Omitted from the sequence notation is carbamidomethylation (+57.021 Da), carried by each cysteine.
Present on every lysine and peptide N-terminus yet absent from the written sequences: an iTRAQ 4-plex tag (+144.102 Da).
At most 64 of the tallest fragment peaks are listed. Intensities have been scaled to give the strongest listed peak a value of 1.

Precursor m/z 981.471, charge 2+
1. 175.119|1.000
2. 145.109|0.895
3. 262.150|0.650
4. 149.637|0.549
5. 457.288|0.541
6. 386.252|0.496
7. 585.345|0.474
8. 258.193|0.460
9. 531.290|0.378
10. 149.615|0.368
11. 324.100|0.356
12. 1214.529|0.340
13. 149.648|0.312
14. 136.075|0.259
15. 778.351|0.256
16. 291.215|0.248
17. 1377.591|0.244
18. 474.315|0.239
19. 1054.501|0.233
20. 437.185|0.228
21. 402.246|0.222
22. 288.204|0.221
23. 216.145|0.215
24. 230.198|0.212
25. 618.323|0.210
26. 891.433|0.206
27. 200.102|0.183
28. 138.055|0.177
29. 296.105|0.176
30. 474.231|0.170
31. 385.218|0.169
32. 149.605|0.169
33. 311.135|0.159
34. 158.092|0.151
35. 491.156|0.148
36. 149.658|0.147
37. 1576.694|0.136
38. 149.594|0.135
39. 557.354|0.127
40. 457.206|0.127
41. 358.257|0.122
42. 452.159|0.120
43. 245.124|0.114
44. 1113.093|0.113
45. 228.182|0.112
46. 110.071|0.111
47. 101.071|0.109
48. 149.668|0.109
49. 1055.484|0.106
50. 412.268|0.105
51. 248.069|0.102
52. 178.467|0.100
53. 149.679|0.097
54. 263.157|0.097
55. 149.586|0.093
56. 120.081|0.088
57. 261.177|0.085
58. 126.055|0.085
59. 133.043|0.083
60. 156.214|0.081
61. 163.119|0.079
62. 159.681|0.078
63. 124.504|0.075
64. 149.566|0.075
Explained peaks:
ion	m/z
imm(Q)	101.071
imm(C(cam))	133.043
imm(Y)	136.075
tag ion	145.109
y1-NH3	158.092
y1	175.119
int. QA	200.102
a1	230.198
int. CS	248.069
b1	258.193
y2	288.204
int. YC-CO	296.105
int. YC	324.100
a2	358.257
y3-NH3	385.218
b2	386.252
y3	402.246
int. CYL	437.185
int. QYC	452.159
b3	457.288
int. CSEN	491.156
y4	531.290
a4	557.354
b4	585.345
y5	618.323
y6	778.351
y7	891.433
y8	1054.501
y9	1214.529
y10	1377.591
y12	1576.694
Best hit: LQAQYCYLCSENIR
Estimated probability: 99%
Close rivals: none close
PTMs: only the fixed ones; Calculated mass: 1960.9257 Da; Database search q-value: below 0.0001; Protein: Leucine-rich repeat-containing protein 34 (Lrrc34, Q9DAM1); Position in protein: 4-17; Taxon: Mus musculus; Precursor neutral mass: 1960.927 Da; Order not fixed by the main ion series: none

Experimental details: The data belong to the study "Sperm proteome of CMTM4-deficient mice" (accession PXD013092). This sample is of Mus musculus origin. The protease used was trypsin. The peptides were measured on Q Exactive.